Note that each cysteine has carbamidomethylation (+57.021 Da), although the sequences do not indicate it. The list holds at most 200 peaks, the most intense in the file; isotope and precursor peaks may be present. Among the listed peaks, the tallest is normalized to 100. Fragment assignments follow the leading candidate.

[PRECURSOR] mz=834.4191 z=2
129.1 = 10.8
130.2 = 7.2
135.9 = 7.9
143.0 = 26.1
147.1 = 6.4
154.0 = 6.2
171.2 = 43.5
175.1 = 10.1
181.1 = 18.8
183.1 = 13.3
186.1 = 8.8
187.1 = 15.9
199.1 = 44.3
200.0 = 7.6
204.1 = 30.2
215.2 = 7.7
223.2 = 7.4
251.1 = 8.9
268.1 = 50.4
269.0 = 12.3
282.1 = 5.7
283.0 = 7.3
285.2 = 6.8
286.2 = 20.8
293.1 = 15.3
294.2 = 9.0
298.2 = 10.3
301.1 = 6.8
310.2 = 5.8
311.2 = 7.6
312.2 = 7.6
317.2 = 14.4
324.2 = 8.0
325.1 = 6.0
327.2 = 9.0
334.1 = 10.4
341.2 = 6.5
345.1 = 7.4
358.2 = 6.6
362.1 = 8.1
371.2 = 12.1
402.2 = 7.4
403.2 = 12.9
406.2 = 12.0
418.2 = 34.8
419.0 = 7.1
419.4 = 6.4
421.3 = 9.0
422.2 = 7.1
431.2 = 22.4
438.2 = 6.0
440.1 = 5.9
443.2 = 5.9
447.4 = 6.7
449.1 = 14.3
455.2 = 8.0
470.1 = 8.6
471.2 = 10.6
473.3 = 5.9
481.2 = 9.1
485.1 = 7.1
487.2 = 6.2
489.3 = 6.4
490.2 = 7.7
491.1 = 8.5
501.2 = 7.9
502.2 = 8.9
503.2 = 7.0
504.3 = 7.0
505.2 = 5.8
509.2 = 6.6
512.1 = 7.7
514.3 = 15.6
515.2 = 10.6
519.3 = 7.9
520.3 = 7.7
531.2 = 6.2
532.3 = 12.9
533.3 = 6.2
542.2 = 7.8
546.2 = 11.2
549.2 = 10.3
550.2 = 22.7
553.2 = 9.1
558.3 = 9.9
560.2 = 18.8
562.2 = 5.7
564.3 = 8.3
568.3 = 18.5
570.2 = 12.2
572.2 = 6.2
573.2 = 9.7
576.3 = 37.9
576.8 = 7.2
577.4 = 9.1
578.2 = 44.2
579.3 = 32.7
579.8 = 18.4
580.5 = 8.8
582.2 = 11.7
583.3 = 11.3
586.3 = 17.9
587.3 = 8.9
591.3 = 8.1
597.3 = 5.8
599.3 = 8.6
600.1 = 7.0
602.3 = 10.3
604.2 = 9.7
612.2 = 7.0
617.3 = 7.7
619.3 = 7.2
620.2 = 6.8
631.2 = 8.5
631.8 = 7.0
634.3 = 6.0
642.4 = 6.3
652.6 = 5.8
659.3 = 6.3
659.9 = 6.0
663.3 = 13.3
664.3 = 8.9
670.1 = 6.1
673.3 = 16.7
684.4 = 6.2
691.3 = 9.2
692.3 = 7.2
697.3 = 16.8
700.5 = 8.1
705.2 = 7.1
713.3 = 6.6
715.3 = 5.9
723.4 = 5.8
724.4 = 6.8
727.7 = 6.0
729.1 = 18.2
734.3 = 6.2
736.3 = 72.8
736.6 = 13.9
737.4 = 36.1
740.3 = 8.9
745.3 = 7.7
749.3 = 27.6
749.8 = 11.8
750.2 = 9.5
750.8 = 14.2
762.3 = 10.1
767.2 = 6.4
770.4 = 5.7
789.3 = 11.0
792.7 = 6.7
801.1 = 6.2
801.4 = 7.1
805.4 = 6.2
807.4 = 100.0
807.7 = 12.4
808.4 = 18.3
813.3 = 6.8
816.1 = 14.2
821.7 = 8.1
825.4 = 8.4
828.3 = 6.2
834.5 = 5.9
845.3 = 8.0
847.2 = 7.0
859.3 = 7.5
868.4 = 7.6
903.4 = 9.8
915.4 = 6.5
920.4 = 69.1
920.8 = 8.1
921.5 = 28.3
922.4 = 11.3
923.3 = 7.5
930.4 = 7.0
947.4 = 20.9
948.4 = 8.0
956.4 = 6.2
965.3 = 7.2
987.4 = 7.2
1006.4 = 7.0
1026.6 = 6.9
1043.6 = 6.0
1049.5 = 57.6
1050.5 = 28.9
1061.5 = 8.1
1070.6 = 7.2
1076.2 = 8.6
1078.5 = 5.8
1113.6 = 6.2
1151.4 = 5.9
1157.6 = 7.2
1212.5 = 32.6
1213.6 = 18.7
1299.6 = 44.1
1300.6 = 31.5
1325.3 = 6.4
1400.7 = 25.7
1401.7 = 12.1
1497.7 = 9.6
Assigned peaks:
  147.1 y1 +K
  204.1 y2 +G
  317.2 y3 +L
  418.2 y4 +T
  519.3 y5 +T
  576.3 y6 +G
  736.3 y7 +C
  807.4 y8 +A
  920.4 y9 +I
  1049.5 y10 +E
  1212.5 y11 +Y
  1299.6 y12 +S
  1400.7 y13 +T
  1497.7 y14 +P
  749.3 y14²⁺
  171.2 b2 +GI
  268.1 b3 +P
  619.3 b6 +TSY
  186.1 y2-H2O
  502.2 y5-NH3
  558.3 y6-H2O
  789.3 y8-H2O
  438.2 b5-H2O
  143.0 a2
  341.2 a4
  591.3 a6
  825.4 precursor-H2O²⁺
  419.0 y4 13C
  1050.5 y10 13C
  1213.6 y11 13C
  1300.6 y12 13C
  1401.7 y13 13C
Candidate sequences: {"GIPTSYEIACGTTLGK": "near certain, 99%"}
Modified residues: only the fixed ones
Elemental formula: C72H118N18O25S
Theoretical neutral mass: 1666.8236 Da
Intensity explained: 34%
Cleavages seen: 14 of 15
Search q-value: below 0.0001
Source protein: Uncharacterized protein (Tery_3895, Q10XU4)
Location: 54-69
Residues the ladder does not order: G1-I2

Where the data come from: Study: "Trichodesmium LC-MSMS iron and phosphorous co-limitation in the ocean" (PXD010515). organism=Trichodesmium erythraeum IMS101. Proteins extracted, embedded in polyacrylamide tube gel, reduced, alkylated, trypsin digested, peptides extracted; label-free LC-MS/MS on Orbitrap Fusion. Sample details: strain: IMS101. Peptides were generated by digestion with trypsin. Instrument | Orbitrap Fusion. Expect fragment mass errors of up to 0.5 m/z.